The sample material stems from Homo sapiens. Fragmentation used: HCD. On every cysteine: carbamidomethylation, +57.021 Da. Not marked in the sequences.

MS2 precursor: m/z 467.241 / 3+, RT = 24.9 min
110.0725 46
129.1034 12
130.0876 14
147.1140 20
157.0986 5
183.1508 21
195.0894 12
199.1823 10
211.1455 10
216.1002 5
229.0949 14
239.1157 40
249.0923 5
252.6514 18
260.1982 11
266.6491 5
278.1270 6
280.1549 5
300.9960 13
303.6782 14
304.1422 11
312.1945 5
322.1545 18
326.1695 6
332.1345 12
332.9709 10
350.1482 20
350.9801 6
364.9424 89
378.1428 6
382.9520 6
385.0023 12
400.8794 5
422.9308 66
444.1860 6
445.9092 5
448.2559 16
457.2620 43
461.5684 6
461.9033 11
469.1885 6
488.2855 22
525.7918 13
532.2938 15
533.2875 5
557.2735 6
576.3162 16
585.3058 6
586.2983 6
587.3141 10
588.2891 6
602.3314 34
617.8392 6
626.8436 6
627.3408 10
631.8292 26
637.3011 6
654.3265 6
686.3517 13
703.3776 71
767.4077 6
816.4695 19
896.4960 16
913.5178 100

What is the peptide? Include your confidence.
- M(ox)TTHPLTNNNIK 0.99

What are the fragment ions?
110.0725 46 imm H
129.1034 12 y1-H2O
130.0876 14 y1-NH3
147.1140 20 y1
157.0986 5 unassigned
183.1508 21 int PL-CO
195.0894 12 unassigned
199.1823 10 unassigned
211.1455 10 int PL
216.1002 5 int TN
229.0949 14 int NN
239.1157 40 int TH
249.0923 5 b2
252.6514 18 unassigned
260.1982 11 y2
266.6491 5 unassigned
278.1270 6 unassigned
280.1549 5 unassigned
300.9960 13 unassigned
303.6782 14 unassigned
304.1422 11 unassigned
312.1945 5 int PLT
322.1545 18 unassigned
326.1695 6 unassigned
332.1345 12 unassigned
332.9709 10 unassigned
350.1482 20 unassigned
350.9801 6 unassigned
364.9424 89 unassigned
378.1428 6 unassigned
382.9520 6 unassigned
385.0023 12 unassigned
400.8794 5 unassigned
422.9308 66 unassigned
444.1860 6 int TNNN
445.9092 5 prec-CH4SO+++
448.2559 16 y8-H2O++
457.2620 43 y8++
461.5684 6 prec-NH3+++
461.9033 11 unassigned
469.1885 6 b4-H2O
488.2855 22 y4
525.7918 13 y9++
532.2938 15 unassigned
533.2875 5 unassigned
557.2735 6 unassigned
576.3162 16 y10++
585.3058 6 y5-NH3
586.2983 6 unassigned
587.3141 10 unassigned
588.2891 6 unassigned
602.3314 34 y5
617.8392 6 y11-H2O++
626.8436 6 y11++
627.3408 10 unassigned
631.8292 26 unassigned
637.3011 6 unassigned
654.3265 6 int PLTNNN
686.3517 13 y6-NH3
703.3776 71 y6
767.4077 6 unassigned
816.4695 19 y7
896.4960 16 y8-NH3
913.5178 100 y8